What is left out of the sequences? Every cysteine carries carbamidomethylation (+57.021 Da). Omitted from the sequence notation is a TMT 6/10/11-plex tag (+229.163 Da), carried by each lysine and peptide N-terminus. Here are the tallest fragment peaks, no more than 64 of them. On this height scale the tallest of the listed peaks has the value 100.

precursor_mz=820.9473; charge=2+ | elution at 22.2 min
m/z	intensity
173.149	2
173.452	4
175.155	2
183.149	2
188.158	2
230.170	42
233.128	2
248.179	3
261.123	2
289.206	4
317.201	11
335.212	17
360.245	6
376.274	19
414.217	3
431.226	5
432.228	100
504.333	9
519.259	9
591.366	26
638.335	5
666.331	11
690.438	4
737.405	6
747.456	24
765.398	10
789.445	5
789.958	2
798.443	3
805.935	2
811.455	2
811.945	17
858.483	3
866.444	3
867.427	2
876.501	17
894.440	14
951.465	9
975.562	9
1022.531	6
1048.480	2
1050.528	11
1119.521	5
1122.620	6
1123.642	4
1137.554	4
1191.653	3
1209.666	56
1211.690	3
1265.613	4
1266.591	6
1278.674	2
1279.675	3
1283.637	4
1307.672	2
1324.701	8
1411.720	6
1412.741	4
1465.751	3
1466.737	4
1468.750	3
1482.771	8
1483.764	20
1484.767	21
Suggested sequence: SN(deam)SFVEGVSQK - secure, 99%
Modifications: deamidation on N2; Theoretical neutral mass: 1639.8823 Da; Precursor error: -1.4 ppm; Matched intensity: 73%; Cleavages seen: 10 of 10; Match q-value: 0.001; Observed mass: 1639.880 Da
Annotated peaks: b2 at 432.228 | y9 at 1209.666 | intact tag at 230.170 | y3 at 591.366 | y5 at 747.456 | y1 at 376.274 | y6 at 876.501 | parent-H2O^2 at 811.945 | b6 at 894.440 | b1 at 317.201 | b8 at 1050.528 | b4 at 666.331 | b5 at 765.398 | b7 at 951.465 | y2 at 504.333 | b3 at 519.259 | y7 at 975.562 | y10 at 1324.701 | a5 at 737.405 | a8 at 1022.531 | a4 at 638.335 | a1 at 289.206 | b10 at 1265.613 | b9 at 1137.554 | y4 at 690.438 | y9-H2O at 1191.653 | a6 at 866.444 | y6-H2O at 858.483 | b2-H2O at 414.217 | y10-NH3 at 1307.672

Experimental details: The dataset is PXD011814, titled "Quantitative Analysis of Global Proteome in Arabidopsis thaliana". The biological source of the sample is Arabidopsis thaliana. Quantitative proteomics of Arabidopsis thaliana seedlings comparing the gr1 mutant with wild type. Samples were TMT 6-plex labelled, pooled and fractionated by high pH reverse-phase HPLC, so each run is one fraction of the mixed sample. Conditions of this sample: material: seedling. Protease for the digest: trypsin. Instrument: Q Exactive, HCD.